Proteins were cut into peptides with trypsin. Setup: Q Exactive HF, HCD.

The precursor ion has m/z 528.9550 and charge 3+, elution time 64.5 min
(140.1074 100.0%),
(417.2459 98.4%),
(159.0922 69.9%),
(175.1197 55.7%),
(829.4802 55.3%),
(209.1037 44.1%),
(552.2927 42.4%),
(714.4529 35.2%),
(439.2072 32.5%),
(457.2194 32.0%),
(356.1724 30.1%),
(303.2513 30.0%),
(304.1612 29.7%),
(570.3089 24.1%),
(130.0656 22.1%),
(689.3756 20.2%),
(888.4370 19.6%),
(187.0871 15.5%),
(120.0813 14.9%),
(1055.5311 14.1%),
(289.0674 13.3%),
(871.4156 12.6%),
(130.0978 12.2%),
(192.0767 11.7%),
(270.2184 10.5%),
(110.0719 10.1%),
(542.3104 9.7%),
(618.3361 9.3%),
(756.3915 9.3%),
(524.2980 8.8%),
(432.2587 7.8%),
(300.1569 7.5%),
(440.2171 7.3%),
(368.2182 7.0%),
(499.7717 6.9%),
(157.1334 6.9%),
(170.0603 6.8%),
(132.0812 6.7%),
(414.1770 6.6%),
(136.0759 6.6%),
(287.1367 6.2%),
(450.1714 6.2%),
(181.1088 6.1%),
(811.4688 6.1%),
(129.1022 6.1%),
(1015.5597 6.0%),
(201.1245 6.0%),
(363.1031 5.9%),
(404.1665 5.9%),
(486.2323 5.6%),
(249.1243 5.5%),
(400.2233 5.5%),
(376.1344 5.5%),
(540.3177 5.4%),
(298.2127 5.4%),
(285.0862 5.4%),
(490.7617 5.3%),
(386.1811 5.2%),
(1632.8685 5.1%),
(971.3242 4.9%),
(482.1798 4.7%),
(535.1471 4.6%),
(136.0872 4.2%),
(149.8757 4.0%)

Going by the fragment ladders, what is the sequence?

Neutral mass 1583.843 Da (precursor m/z 528.9550, 3+).

Reading from the C-terminal end, the y series starts at water plus a proton (19.018):
y1 175.1197: +156.1019 = R
y2 304.1612: +129.0415 = E
y3 417.2459: +113.0847 = L/I
y(n) 714.4529: +297.2070 = a gap of unknown composition
y(n) 829.4802: +115.0273 = D
y(n) 1015.5597: +186.0795 = W
What remains between the final y ion and the whole peptide (MH+)? 569.29 = a gap of unknown composition

b ladder, starting at 1.007 for a proton, read from the N-terminus:
b2 209.1037: +208.0964 = a gap that could be A + H
b3 356.1724: +147.0687 = F
b4 457.2194: +101.0470 = T
b5 570.3089: +113.0895 = L/I
b6 756.3915: +186.0826 = W
b7 871.4156: +115.0241 = D
b(n) 1055.5311: +184.1155 = a gap that could be A + L/I

From b 1055.5311, y 417.2459 and the neutral mass: 113.08 = L/I

What the steps support is <gap 208.0964>FTLWD<gap 184.1155>LLER; they leave the rest open. Leu and Ile weigh the same, so both are written L.

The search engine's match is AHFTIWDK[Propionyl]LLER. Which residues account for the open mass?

AH weighs 208.096, for the gap of 208.0964.
K[Propionyl] weighs 184.121, for the gap of 184.1155.
The whole peptide comes to 1583.846 Da, against 1583.843 measured.

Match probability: 90%
Assigned peaks:
| m/z | ion |
|---|---|
| 175.1197 | y1 |
| 304.1612 | y2 |
| 417.2459 | y3 |
| 714.4529 | y5 |
| 829.4802 | y6 |
| 1015.5597 | y7 |
| 209.1037 | b2 |
| 356.1724 | b3 |
| 457.2194 | b4 |
| 570.3089 | b5 |
| 756.3915 | b6 |
| 871.4156 | b7 |
| 1055.5311 | b8 |
| 287.1367 | y2-NH3 |
| 400.2233 | y3-NH3 |
| 811.4688 | y6-H2O |
| 499.7717 | y7-NH3^2 |
| 439.2072 | b4-H2O |
| 552.2927 | b5-H2O |
| 181.1088 | a2 |
| 542.3104 | a5 |
| 249.1243 | internal FT |
| 270.2184 | internal K[Propionyl]L-CO |
| 298.2127 | internal K[Propionyl]L |
| 300.1569 | internal DK[Propionyl] |
| 386.1811 | internal HFT |
| 486.2323 | internal WDK[Propionyl] |
| 110.0719 | imm H |
| 120.0813 | imm F |
| 159.0922 | imm W |